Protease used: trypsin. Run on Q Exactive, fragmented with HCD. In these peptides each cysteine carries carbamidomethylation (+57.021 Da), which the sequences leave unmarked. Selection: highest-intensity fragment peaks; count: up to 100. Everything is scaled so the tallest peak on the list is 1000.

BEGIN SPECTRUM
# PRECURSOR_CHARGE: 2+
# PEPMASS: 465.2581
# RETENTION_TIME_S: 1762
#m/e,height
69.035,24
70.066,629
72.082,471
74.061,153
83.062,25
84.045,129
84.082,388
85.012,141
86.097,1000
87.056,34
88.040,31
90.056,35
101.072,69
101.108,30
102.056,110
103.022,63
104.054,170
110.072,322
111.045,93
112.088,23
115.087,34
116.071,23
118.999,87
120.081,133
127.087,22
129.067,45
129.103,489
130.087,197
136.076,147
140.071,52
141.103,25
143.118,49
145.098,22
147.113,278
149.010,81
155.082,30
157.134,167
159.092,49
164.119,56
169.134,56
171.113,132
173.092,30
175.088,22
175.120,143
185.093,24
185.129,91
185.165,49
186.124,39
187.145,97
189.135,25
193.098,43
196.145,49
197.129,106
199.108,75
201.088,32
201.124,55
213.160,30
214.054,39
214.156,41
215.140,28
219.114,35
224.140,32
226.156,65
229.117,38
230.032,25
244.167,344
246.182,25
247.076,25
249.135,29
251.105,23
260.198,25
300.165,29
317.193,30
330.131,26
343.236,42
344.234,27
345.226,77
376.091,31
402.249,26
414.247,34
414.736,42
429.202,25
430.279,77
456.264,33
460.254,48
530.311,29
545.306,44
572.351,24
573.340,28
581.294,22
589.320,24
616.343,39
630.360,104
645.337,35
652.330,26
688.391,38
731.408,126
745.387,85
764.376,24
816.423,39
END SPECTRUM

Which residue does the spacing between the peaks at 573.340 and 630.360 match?
Gap of 57.020 observed, consistent with residue mass 57.021 for glycine (G).

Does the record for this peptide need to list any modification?
No modifications to list.

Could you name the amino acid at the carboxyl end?
Arginine, written R.

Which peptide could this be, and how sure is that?
TPTGLDAVR (prob. 0.99)

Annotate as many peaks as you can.
mz,ion
70.066,imm P
72.082,imm V
74.061,a1
86.097,imm L/I
88.040,imm D
112.088,imm R-NH3
171.113,a2
175.120,y1
199.108,b2
345.226,y3
414.736,y8++
460.254,y4
573.340,y5
630.360,y6
731.408,y7

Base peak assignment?
m/z: 86.097 | Ion: imm L/I | Description: the immonium ion of leucine or isoleucine